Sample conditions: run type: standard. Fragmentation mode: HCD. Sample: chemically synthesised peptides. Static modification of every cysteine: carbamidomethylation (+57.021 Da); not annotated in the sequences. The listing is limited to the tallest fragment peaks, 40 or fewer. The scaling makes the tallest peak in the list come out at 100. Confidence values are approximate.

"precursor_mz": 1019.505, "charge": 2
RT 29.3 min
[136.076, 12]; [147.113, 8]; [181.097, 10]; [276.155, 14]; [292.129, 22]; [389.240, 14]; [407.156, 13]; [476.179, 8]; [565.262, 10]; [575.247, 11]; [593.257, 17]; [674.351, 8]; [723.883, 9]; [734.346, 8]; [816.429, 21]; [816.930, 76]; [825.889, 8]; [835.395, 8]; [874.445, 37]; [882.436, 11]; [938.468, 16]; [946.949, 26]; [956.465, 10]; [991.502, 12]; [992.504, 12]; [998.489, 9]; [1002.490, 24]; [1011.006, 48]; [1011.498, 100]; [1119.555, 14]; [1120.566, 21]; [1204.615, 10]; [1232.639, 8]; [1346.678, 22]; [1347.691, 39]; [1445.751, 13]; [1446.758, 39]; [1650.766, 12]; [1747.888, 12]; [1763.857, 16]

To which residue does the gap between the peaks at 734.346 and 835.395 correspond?
The residue mass of threonine (T) is 101.048, which matches the gap of 101.049.

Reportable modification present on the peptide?
No reportable modification.

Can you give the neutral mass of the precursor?
2036.995 Da, found by subtracting 1.00728 from the m/z and multiplying the difference by 2.

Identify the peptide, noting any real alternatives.
1. YQDSVVNIQRTGCQLEK - almost certain

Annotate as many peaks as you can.
  1346.68 y11
  292.13 b2
  816.43 y14++
  593.26 b5
  389.24 y3
  276.16 y2
  1119.56 y9
  1445.75 y12
  407.16 b3
  992.50 y8 iso1
  991.50 y8
  136.08 Imm-Y
  575.25 b5-H2O
  565.26 a5
  835.40 y7
  1232.64 y10
  147.11 y1
  476.18 b4-H2O
  734.35 y6

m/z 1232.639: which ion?
That peak, m/z 1232.639, is y10: the last 10 residues (IQRTGCQLEK), charge 1+.